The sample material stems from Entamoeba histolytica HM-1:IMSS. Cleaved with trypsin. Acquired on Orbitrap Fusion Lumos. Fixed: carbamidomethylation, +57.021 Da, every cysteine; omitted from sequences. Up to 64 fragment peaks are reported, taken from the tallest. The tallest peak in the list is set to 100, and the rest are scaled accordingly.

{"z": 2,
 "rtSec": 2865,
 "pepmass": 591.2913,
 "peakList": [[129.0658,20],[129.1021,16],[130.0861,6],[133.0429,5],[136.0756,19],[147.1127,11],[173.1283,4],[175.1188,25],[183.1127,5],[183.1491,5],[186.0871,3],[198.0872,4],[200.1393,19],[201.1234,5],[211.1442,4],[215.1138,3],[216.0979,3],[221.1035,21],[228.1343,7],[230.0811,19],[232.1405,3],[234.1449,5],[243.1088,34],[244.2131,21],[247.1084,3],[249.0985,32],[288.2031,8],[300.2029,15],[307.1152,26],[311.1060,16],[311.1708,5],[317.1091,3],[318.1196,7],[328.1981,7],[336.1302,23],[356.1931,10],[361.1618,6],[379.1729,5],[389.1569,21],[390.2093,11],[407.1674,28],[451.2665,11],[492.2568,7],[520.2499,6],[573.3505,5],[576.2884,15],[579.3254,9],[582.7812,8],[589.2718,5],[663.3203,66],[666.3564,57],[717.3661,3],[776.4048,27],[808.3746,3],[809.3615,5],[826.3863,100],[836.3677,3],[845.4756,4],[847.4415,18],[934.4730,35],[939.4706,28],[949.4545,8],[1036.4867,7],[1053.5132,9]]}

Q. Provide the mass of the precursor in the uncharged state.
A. It is 1180.568 Da, since (m/z − 1.00728) × 2 gives that value.

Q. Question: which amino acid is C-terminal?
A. Arginine (R).

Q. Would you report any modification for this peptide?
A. No.

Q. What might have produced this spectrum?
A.
1. GANLCSQYLR (prob. 99%)

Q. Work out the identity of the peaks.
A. 129.07 (b2), 133.04 (Imm-C(cam)), 136.08 (Imm-Y), 175.12 (y1), 215.11 (a3), 243.11 (b3), 288.20 (y2), 328.20 (a4), 356.19 (b4), 451.27 (y3), 579.33 (y4), 582.78 (p-NH3^2), 666.36 (y5), 808.37 (y6-H2O), 809.36 (y6-NH3), 826.39 (y6), 939.47 (y7), 1036.49 (y8-NH3), 1053.51 (y8)

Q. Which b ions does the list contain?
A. b2, b3 and b4.